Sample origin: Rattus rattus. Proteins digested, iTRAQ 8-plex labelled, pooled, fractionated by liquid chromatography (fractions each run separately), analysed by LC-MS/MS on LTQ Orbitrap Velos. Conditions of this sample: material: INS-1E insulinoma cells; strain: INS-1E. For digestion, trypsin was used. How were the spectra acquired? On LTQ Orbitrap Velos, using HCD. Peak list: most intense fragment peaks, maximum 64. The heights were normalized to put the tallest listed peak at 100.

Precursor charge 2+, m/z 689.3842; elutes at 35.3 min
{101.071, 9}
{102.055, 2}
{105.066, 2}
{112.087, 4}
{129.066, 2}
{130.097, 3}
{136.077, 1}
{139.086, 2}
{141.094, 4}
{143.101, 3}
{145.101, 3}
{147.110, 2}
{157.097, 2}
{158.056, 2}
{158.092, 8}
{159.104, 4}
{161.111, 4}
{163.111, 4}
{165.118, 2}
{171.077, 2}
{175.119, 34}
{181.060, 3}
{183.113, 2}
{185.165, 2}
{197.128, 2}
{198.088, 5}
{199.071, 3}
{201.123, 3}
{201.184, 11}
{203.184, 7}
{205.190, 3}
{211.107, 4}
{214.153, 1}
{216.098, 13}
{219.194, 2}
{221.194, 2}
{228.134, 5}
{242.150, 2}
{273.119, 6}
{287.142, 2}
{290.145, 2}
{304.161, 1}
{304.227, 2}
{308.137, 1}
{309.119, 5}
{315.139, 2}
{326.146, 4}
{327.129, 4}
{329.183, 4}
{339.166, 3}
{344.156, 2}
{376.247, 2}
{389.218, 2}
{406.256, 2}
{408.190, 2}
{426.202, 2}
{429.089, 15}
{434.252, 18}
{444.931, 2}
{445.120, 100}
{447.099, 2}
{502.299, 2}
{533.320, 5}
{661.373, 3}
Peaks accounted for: 175.12 [y1], 290.15 [y2], 389.22 [y3], 502.30 [y4], 434.25 [b1], 533.32 [b2], 661.37 [b3], 158.09 [y1-NH3], 273.12 [y2-NH3], 406.26 [a1], 326.15 [int QSQ-H2O], 329.18 [int SQL], 344.16 [int QSQ], 101.07 [imm. Q], 102.06 [imm. E], 112.09 [imm. R-NH3]
Interpretation: (itraq8)-EVQSQLVDR - almost certain
Elemental formula: C51[13C]7H100N17[15N]O20
Theoretical neutral mass: 1376.7566 Da
Precursor mass error: -2.0 ppm
Intensity explained: 29%
Bonds covered: 7 of 8
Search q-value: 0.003
Order not shown by the fragments: S4-Q5